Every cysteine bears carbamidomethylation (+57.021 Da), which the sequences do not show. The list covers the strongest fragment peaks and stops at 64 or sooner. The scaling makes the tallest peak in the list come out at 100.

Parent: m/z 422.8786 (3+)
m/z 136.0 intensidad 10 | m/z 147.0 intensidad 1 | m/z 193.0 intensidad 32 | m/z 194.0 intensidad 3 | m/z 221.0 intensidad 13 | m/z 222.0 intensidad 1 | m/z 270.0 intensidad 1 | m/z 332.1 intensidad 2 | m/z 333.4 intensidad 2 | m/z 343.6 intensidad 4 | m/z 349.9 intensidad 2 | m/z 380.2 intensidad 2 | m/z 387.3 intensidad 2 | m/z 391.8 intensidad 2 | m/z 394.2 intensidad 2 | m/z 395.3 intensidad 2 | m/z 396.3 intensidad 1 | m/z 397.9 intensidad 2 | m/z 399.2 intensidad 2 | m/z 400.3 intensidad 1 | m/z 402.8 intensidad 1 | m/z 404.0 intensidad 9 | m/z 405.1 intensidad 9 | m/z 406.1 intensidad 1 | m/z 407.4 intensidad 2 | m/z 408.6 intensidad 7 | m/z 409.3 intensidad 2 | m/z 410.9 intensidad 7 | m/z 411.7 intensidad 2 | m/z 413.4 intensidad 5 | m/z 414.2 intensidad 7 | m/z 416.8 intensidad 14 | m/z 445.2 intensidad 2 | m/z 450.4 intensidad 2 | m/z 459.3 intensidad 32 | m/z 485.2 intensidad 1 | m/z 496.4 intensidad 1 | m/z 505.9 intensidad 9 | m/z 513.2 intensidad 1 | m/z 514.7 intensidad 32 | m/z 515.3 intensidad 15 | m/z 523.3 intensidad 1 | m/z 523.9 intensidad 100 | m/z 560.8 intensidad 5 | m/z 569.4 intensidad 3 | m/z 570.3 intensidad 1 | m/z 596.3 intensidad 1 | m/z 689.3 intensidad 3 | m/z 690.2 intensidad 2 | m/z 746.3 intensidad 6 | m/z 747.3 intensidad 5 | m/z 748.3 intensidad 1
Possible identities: {"GYETGHHAPGLK": "99%"}
Chemical formula: C56H83N17O17 | Theoretical neutral mass: 1265.6153 Da | Mass error: -1.0 ppm | Explained intensity: 70% | Residues the ladder does not order: H6-A8, P9-L11
Peak identities:
- 136.0: Y immonium
- 193.0: a2
- 221.0: b2
- 380.2: y7++
- 404.0: y11+++
- 408.6: y8++
- 414.2: y4
- 416.8: p-H2O+++
- 450.4: y9-H2O++
- 459.3: y9++
- 514.7: y10-H2O++
- 523.9: y10++
- 560.8: b11++

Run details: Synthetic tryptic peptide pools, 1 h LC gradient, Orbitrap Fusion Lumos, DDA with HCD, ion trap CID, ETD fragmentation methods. Recorded for this sample: run type: standard; material: synthetic tryptic peptide pool. Spectra were acquired by CID fragmentation. Fragment m/z values are accurate only to about 0.5. No biological sample was used; the peptides were synthesised.